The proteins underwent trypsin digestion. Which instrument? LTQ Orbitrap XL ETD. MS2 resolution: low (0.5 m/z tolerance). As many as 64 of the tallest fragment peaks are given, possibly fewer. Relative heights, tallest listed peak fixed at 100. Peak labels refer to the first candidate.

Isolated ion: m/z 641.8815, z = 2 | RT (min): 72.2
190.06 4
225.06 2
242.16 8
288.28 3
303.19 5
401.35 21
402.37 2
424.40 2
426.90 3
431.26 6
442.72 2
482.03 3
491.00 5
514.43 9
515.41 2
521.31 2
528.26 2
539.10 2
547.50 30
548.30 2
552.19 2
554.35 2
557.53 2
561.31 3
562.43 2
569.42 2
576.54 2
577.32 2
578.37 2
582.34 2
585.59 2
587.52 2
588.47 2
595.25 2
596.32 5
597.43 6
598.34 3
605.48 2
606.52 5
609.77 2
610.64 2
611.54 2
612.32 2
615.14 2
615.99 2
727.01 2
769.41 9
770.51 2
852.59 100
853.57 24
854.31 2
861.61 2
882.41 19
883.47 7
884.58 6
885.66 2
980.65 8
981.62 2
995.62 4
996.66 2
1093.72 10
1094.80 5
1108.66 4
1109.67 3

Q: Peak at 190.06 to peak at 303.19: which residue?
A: Measured gap 113.13 versus residue mass 113.08: a match to leucine or isoleucine (L/I).

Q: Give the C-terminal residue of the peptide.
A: It is arginine (R).

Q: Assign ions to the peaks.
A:
- 288.28: y2
- 401.35: y3
- 514.43: y4
- 852.59: y7
- 426.90: y7(2+)
- 980.65: y8
- 491.00: y8(2+)
- 1093.72: y9
- 547.50: y9(2+)
- 190.06: b1
- 303.19: b2
- 431.26: b3
- 769.41: b6
- 882.41: b7
- 995.62: b8
- 1108.66: b9
- 402.37: y3+i
- 515.41: y4+i
- 770.51: b6+i
- 853.57: y7+i
- 883.47: b7+i
- 981.62: y8+i
- 996.66: b8+i
- 1094.80: y9+i
- 1109.67: b9+i

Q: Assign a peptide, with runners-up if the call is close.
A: [+42.0106]-M[+15.9949]IQPQLILLR, 99%